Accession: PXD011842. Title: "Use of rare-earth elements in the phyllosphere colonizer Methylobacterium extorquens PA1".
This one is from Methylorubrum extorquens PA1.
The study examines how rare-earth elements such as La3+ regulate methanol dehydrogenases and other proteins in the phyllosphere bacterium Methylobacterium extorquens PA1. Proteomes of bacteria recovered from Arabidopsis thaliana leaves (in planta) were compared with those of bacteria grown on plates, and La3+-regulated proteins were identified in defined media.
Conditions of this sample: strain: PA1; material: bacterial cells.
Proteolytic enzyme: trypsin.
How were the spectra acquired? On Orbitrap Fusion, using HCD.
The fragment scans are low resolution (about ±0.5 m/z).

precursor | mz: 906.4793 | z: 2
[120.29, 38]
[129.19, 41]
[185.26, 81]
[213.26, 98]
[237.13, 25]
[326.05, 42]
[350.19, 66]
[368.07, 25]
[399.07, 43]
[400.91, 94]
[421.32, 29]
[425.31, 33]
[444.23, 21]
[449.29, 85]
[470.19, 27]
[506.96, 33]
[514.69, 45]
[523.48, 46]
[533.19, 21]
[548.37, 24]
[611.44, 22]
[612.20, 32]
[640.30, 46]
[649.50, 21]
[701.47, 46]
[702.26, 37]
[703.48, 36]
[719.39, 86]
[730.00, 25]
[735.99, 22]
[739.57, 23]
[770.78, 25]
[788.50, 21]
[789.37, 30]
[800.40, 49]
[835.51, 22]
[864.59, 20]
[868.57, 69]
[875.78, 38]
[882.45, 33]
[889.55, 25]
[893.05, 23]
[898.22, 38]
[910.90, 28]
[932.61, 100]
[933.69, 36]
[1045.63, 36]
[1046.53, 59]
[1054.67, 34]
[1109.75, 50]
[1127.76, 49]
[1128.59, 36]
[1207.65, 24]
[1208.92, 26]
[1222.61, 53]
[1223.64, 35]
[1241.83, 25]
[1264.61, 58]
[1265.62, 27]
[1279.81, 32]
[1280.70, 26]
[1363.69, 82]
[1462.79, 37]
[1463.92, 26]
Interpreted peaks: 835.51 = y7, 1207.65 = y11, 1264.61 = y12, 1363.69 = y13, 1462.79 = y14, 800.40 = y15++, 213.26 = b2, 350.19 = b3, 449.29 = b4, 548.37 = b5, 864.59 = b9, 185.26 = a2, 421.32 = a4, 1265.62 = y12 M+1, 1463.92 = y14 M+1
Likeliest peptide: IVHVVGTTGLSEDDLTR, 99%
Mods: none
Matched intensity: 28%
Backbone bonds with an ion: 7 of 16
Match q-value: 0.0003
Taxon: Methylorubrum extorquens
Neutral mass: 1810.944 Da
Residues the ladder does not order: I1-V2, T7-G9, S11-R17